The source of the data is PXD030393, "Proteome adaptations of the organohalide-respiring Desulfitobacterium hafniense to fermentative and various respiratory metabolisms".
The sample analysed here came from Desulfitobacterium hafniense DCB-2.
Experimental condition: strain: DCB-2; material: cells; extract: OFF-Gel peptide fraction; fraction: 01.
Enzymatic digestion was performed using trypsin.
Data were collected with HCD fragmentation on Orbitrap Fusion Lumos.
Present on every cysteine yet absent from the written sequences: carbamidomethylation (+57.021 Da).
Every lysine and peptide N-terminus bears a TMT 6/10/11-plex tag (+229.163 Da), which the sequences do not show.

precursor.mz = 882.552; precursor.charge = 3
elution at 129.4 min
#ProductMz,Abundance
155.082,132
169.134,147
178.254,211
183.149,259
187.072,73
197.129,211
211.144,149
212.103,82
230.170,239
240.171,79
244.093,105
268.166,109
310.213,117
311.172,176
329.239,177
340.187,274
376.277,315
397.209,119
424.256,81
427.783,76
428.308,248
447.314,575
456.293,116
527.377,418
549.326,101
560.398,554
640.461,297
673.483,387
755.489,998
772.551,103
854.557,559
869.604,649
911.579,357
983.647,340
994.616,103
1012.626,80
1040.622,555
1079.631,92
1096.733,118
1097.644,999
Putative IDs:
#1 VVVIDVGEGPLELINPVIIAK (leaning, 65%)
#2 VVVIDVGEGPIELINPVIIAK (doubtful, 30%)
Leucine and isoleucine cannot be told apart here.
Explained peaks for the first candidate: int. GP (155.082) | int. PV-CO (169.134) | int. PL-CO (183.149) | int. GE (187.072) | int. PV (197.129) | int. PL (211.144) | int. NP (212.103) | tag ion (230.170) | int. GEG (244.093) | int. GPL (268.166) | int. PVI (310.213) | int. NPV (311.172) | b1 (329.239) | int. PLE (340.187) | y1 (376.277) | int. EGPL (397.209) | int. INPV (424.256) | b2 (428.308) | y2 (447.314) | b3 (527.377) | y3 (560.398) | b4 (640.461) | y4 (673.483) | b5 (755.489) | y5 (772.551) | b6 (854.557) | y6 (869.604) | b7 (911.579) | y7 (983.647) | a8 (1012.626) | b8 (1040.622) | b9-H2O (1079.631) | y8 (1096.733) | b9 (1097.644)